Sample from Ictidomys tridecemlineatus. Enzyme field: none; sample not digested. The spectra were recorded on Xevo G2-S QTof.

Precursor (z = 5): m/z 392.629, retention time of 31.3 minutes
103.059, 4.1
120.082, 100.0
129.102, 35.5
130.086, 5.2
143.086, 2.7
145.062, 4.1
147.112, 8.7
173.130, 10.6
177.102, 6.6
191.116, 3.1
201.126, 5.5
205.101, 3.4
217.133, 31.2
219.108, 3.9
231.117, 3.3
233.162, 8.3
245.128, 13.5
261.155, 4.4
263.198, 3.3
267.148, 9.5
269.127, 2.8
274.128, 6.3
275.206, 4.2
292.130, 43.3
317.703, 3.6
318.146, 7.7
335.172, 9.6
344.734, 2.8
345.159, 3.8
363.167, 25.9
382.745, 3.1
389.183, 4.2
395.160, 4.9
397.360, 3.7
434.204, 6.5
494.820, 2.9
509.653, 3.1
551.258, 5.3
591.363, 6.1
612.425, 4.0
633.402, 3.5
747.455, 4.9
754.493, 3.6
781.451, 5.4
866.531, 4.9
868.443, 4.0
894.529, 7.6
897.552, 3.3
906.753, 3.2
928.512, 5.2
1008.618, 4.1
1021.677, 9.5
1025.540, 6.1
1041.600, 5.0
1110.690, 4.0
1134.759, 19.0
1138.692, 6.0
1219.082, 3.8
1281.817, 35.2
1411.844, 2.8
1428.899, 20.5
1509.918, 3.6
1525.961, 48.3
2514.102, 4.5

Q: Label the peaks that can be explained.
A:
ion	m/z
y1 +K	147.11
y2 +K	275.21
y8	1021.68
y9 +I	1134.76
y10 +F	1281.82
y11 +F	1428.90
y12 +P	1525.96
b2 +SG	145.06
b3 +F	292.13
b4 +A	363.17
b5 +A	434.20
y1-H2O	129.10
y1-NH3	130.09
y11-NH3	1411.84
b4-H2O	345.16
a4	335.17
internal PF-CO	217.13
internal PF	245.13
F immonium	120.08

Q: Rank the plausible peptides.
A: SGFAAPFFIVRHQLLKK
Match probability: 0.99